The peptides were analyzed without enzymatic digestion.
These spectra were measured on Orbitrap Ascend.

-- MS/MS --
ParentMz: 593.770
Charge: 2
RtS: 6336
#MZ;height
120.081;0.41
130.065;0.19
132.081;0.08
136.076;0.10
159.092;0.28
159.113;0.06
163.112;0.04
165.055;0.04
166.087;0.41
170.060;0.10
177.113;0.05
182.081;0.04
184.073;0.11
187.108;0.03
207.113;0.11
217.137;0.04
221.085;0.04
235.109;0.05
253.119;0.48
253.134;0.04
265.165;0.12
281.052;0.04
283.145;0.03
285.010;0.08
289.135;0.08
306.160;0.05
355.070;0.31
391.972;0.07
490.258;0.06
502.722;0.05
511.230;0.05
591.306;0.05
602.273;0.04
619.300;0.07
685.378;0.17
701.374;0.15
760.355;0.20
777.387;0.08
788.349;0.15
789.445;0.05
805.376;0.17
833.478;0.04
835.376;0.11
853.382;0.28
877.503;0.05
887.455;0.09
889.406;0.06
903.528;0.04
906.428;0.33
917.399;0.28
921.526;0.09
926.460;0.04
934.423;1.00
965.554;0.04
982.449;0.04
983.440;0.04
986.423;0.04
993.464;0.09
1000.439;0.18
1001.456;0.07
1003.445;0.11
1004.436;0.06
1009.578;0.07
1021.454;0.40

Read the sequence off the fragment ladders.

Charge 2+ and m/z 593.770 put the neutral mass of the precursor at 1185.525 Da.

Start at 19.018 (water plus a proton) and follow the y series from the C-terminus:
y1 166.087: +147.069 = F
y2 253.119: +87.032 = S
y ion 853.382: +600.263 = residues left unassigned
Delta mass, final y ion to intact peptide (MH+): 333.15 = possibly F + W

b-ion ladder, read starting at the N-terminus, from a single proton (1.007):
b ion 490.258: +489.251 = residues left unassigned
b ion 619.300: +129.042 = E
b ion 805.376: +186.076 = W
b ion 934.423: +129.047 = E
b ion 1021.454: +87.031 = S
From the last b ion to the whole peptide (MH+ - H2O): 147.07 = F

The complement of y 853.382 lies 156.10 from b 490.258: R

These steps get as far as [333.15]REWESF, leaving the gaps open.

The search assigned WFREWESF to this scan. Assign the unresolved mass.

333.15 Da is WF, whose residues add up to 333.148.
Its calculated mass is 1185.524 Da, and the precursor gives 1185.525.

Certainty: firm
Peak labels:
ion	m/z
b6	934.42
y2	253.12
immonium F	120.08
y1	166.09
b7	1021.45
a6	906.43
immonium W	159.09
y6	853.38
b6-NH3	917.40
b5	805.38
b5-NH3	788.35
y6-H2O	835.38
b7-H2O	1003.45
a7	993.46
a5	777.39
b4	619.30
b7-NH3	1004.44
b3	490.26
a2	306.16
b7-NH3^2	502.72
y2-H2O	235.11
a4	591.31
b7^2	511.23
b4-NH3	602.27
y7-H2O	982.45